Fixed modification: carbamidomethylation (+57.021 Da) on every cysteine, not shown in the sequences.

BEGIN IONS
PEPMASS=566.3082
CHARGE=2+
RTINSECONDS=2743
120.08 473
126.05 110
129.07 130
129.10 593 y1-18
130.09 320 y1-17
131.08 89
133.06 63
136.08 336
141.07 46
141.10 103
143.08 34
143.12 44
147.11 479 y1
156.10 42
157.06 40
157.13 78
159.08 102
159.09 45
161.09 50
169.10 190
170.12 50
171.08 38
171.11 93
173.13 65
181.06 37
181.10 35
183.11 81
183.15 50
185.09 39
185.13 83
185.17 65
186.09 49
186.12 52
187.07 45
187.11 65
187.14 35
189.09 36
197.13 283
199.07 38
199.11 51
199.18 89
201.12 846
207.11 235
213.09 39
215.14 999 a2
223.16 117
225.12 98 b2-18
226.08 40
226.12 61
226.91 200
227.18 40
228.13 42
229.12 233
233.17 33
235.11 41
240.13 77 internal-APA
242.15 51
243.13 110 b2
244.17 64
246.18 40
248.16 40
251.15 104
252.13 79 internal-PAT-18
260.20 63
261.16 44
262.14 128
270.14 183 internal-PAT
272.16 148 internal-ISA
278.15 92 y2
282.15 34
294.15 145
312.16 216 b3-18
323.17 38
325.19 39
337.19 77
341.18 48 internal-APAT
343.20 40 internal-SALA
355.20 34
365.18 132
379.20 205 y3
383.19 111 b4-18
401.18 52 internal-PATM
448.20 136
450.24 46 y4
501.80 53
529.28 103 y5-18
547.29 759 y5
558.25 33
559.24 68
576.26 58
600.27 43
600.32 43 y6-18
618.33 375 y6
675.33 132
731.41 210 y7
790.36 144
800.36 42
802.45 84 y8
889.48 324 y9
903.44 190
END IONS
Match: EISALAPATMK
Est. probability: 0.99
Mods: none
Theoretical neutral mass: 1130.6005 Da
Error: +1.1 ppm
Observed mass: 1130.602 Da

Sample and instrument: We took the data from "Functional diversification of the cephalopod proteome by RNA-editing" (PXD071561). Source species: Doryteuthis pealeii. Digested with trypsin. Acquired on Orbitrap Exploris 480 with HCD.